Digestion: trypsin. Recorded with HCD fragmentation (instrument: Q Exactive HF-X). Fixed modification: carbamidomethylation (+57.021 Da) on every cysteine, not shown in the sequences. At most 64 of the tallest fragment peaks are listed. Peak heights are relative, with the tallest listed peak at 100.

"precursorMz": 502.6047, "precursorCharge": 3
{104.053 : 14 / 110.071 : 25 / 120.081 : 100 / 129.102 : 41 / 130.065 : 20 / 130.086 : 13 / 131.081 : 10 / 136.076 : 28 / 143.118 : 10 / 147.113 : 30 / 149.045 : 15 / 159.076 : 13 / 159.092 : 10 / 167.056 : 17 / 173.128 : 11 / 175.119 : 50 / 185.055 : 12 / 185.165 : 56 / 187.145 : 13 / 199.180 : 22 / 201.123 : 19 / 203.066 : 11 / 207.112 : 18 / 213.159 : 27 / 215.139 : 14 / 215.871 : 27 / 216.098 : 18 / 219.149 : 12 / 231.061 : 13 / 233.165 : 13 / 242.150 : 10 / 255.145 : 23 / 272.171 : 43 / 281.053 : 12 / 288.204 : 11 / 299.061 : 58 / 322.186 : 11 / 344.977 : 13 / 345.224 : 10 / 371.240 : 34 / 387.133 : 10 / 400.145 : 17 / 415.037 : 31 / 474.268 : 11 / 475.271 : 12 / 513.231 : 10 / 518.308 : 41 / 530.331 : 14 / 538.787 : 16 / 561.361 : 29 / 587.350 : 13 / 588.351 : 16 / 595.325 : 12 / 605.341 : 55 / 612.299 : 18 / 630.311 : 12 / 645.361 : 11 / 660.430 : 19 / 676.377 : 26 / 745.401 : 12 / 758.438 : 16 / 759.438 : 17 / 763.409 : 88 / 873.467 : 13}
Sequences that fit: {"VLSDNTLSASFVPR": "99%"}
PTMs: none
Chemical formula: C66H108N18O22
Matched intensity: 49%
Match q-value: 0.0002
Residues the ladder does not order: V1-L2, S3-T6
What each peak is:
175.119: y1
272.171: y2
371.240: y3
518.308: y4
605.341: y5
676.377: y6
763.409: y7
213.159: b2
630.311: b6
255.145: y2-NH3
745.401: y7-H2O
612.299: b6-H2O
185.165: a2
131.081: SA-CO internal
159.076: SA internal
173.128: LS-CO internal
185.055: SD-H2O internal
187.145: TL-CO internal
201.123: LS internal
203.066: SD internal
215.139: TL internal
216.098: NT internal
120.081: F immonium